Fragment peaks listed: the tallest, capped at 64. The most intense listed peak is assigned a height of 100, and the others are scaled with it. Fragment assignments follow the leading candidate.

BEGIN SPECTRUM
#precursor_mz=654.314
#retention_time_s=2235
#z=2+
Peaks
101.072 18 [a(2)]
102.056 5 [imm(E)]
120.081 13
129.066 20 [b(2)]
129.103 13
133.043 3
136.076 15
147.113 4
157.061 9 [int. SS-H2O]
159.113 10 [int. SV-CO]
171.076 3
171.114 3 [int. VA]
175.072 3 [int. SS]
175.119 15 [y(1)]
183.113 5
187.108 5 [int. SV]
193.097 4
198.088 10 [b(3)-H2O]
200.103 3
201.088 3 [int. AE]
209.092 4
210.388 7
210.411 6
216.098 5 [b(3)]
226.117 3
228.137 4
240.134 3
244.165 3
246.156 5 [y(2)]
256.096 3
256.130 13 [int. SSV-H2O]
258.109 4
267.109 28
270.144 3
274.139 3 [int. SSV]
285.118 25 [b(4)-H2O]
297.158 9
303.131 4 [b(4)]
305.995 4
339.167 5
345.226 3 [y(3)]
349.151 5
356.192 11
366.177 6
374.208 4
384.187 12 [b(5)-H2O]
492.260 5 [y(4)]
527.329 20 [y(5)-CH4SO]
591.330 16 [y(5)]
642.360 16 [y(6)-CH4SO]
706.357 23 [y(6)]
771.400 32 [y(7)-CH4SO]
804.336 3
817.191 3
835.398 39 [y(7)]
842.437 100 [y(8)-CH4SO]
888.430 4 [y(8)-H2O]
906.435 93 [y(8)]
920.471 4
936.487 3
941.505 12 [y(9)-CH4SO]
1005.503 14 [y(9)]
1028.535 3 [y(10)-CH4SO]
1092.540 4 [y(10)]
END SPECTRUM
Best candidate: GASSVAEDVM[Oxidation]VAR
Match confidence: 0.99
Alternatives: none in contention
Formula: C52H90N16O21S; Theoretical neutral mass: 1306.6187 Da; Neutral mass: 1306.613 Da; Residues the ladder does not order: G1-A2

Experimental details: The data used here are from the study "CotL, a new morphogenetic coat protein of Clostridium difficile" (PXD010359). Material from Clostridioides difficile 630 was analysed. Conditions of this sample: strain: 630; material: spores; extract: total spore proteins, urea 8 M. Protein digestion was performed with trypsin. Instrument and fragmentation method: Q Exactive HF, HCD.